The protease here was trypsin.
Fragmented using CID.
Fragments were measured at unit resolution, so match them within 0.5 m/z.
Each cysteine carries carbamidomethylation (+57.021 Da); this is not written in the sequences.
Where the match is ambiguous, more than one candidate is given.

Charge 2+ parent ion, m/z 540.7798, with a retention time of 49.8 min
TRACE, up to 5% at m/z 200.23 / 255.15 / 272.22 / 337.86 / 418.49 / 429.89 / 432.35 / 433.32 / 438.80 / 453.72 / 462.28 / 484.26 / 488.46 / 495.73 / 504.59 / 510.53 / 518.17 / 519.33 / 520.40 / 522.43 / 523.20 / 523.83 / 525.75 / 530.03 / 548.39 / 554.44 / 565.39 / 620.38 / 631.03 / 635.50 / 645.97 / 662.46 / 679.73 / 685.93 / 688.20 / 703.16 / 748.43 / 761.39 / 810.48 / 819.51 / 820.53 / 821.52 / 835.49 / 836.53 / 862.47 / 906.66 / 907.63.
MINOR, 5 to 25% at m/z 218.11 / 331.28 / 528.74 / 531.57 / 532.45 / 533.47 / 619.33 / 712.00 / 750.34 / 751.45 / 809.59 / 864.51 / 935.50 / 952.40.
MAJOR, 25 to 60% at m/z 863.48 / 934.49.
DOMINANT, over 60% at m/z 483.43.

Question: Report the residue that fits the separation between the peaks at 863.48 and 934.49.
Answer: That is a gap of 71.01, so it matches alanine (A) (residue mass 71.04).

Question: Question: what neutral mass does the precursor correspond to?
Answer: Neutral mass = 2 × (m/z − 1.00728) = 1079.545 Da.

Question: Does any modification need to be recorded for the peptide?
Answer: No.

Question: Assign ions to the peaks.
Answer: 483.43 is y8 2+; 934.49 is b8; 863.48 is b7; 750.34 is b6; 531.57 is precursor-H2O 2+; 935.50 is b8 M+1; 864.51 is b7 M+1; 218.11 is y2; 751.45 is b6 M+1; 331.28 is y3; 619.33 is b5; 809.59 is y7; 548.39 is b4; 835.49 is a7; 200.23 is y2-H2O; 462.28 is y4; 255.15 is b2-NH3; 810.48 is y7 M+1; 620.38 is b5 M+1

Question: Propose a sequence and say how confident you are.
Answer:
- DRFEAMLAK (0.99)

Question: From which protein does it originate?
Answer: Aminotransferase (NWMN_2460, A0A0H3KF73), residues 297 to 305.

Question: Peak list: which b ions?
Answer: b4, b5, b6, b7 and b8.

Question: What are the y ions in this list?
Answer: y2, y3, y4, y7 and y8.

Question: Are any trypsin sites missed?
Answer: 1 missed, following R2.